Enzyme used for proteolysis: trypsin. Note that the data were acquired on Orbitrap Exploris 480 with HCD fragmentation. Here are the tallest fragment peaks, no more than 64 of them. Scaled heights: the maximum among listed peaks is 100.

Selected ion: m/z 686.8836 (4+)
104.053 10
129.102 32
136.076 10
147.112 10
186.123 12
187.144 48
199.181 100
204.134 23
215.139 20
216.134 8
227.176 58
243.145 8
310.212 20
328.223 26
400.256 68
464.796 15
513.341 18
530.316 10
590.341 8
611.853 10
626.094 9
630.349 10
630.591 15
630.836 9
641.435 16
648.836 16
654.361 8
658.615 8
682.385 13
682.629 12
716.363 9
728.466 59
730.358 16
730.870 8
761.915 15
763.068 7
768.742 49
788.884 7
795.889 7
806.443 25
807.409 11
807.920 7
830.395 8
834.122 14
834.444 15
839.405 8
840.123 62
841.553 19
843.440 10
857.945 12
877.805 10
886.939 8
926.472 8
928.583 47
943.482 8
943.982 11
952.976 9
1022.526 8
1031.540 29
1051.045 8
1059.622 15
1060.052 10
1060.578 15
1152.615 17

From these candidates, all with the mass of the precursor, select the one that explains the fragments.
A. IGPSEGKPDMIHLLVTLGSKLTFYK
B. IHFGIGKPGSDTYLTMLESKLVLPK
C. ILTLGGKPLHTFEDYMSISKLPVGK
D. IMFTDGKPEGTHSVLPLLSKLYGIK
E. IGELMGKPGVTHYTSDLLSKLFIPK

(C)

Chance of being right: 99%
What each peak is: 147.112 -> y1; 204.134 -> y2; 400.256 -> y4; 513.341 -> y5; 641.435 -> y6; 728.466 -> y7; 841.553 -> y8; 928.583 -> y9; 464.796 -> y9²⁺; 1059.622 -> y10; 530.316 -> y10²⁺; 611.853 -> y11²⁺; 807.409 -> y14²⁺; 857.945 -> y15²⁺; 926.472 -> y16²⁺; 1031.540 -> y18²⁺; 1152.615 -> y21²⁺; 768.742 -> y21³⁺; 806.443 -> y22³⁺; 840.123 -> y23³⁺; 877.805 -> y24³⁺; 658.615 -> y24⁴⁺; 227.176 -> b2; 328.223 -> b3; 761.915 -> b14²⁺; 843.440 -> b15²⁺; 129.102 -> y1-H2O; 186.123 -> y2-H2O; 1022.526 -> y18-H2O²⁺; 310.212 -> b3-H2O; 834.444 -> b15-H2O²⁺; 943.482 -> b17-H2O²⁺; 943.982 -> b17-NH3²⁺; 199.181 -> a2; 682.385 -> p-H2O⁴⁺; 682.629 -> p-NH3⁴⁺; 187.144 -> int. LT-CO; 215.139 -> int. LT; 216.134 -> int. SK; 243.145 -> int. GGK; 104.053 -> immonium M; 136.076 -> immonium Y